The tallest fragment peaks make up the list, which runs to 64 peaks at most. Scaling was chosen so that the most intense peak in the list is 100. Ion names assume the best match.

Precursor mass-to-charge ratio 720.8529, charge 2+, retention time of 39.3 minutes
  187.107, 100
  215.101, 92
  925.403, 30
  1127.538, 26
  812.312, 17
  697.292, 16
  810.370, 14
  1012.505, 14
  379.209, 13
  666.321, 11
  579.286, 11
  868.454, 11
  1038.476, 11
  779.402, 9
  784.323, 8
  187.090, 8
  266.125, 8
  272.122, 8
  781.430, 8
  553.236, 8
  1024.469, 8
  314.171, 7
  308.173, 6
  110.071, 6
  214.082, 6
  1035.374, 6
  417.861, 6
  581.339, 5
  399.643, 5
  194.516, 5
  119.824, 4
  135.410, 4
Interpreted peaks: 581.339 (y6), 781.430 (y8 +AE), 868.454 (y9 +S), 1012.505 (y11 +GS), 1127.538 (y12 +D), 215.101 (b2 +DV), 314.171 (b3 +V), 187.107 (a2), 266.125 (int. AGH), 272.122 (int. VDG), 308.173 (int. GHI), 379.209 (int. AGHI), 110.071 (Imm-H)
ID: DVVDGSSAEAGHIIA
Conf.: 0.90
Share of listed intensity explained: 62%; Bonds covered: 6 of 14; From protein: non-specific serine/threonine protein kinase (Os03g0841800, Q0DLX0); Residues: 56-70; Specificity: one end was not made by the enzyme; Order not shown by the fragments: D1-V2, G5-S6, A8-E9, A10-A15

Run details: Sample source (organism): Oryza sativa. Recorded for this sample: material: seedling; genotype: COLD6ind-GFP transgenic; treatment: chilling 4 °C; time: 1 h chilling, three-leaf stage; extract: anti-GFP co-immunoprecipitation. Enzyme used for proteolysis: trypsin. Note that the data were acquired on Orbitrap Fusion Lumos with HCD fragmentation.